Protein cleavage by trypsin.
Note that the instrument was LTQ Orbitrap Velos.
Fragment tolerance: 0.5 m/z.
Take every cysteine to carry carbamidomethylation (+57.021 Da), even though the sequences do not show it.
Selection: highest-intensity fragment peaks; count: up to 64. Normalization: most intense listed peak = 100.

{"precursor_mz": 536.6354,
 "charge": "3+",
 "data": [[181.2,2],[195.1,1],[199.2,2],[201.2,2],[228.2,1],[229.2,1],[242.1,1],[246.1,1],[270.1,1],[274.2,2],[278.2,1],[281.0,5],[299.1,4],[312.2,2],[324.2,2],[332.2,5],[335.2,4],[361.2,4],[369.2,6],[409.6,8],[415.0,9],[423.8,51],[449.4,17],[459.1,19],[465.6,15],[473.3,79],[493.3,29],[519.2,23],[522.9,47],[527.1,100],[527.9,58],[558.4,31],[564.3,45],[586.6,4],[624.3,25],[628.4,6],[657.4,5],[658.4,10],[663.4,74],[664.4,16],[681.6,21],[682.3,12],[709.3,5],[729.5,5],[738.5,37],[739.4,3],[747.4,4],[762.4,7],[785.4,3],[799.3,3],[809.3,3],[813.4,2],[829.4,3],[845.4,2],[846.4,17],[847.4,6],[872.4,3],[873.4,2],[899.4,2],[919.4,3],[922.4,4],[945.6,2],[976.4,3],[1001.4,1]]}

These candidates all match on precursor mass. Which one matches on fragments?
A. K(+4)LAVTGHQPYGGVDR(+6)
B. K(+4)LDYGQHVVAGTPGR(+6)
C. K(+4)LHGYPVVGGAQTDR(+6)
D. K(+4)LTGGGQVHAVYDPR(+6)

The answer is B. Matches among the b and y ions: 5 for A, 21 for B, 9 for C and 6 for D.

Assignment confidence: very strong
Assigned peaks: 246.1 b2, 332.2 y7++, 335.2 y3, 361.2 b3, 415.0 b7-H2O++ or b7-NH3++, 423.8 b7++, 473.3 b8++, 493.3 y5, 522.9 b9++, 558.4 b10++, 564.3 y6, 624.3 y12++, 628.4 b12-H2O++, 663.4 y7, 664.4 y7 13C, 681.6 y13++, 709.3 b6, 738.5 y14++, 762.4 y8, 829.4 b7-NH3, 846.4 b7, 847.4 b7 13C